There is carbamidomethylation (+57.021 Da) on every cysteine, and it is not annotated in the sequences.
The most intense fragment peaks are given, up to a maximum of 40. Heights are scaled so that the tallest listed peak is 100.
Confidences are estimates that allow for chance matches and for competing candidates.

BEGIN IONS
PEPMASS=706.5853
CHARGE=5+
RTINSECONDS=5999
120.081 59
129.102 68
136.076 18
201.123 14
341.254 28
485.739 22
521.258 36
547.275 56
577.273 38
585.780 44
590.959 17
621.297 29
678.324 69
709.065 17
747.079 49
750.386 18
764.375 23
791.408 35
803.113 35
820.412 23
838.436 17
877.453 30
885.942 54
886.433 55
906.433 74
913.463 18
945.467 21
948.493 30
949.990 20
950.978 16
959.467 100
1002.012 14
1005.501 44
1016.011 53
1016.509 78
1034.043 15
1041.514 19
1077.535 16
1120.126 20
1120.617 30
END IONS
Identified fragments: 577.273 [y4], 678.324 [y5 +T], 791.408 [y6 +L], 906.433 [y7 +D], 1005.501 [y8 +V], 341.254 [b3 +KVI], 709.065 [b20+++], 1120.126 [b21++ +N], 747.079 [b21+++], 120.081 [imm. F]
Putative IDs:
1. KVIPELN(+0.98)GKLTGMAFRVPTANVSVVDLTCRLE: 55%
2. KVIPELNGKLTGMAFRVPTAN(+0.98)VSVVDLTCRLE: 10%
Localization is not certain.

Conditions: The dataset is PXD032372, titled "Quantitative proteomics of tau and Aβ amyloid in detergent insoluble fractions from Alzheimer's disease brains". Sample from Homo sapiens. Experimental condition: material: frontal cortex; clinical group: Alzheimer's disease. Proteins were digested with Lys-N. The fragmentation method was HCD, and the measurements were made on Orbitrap Eclipse.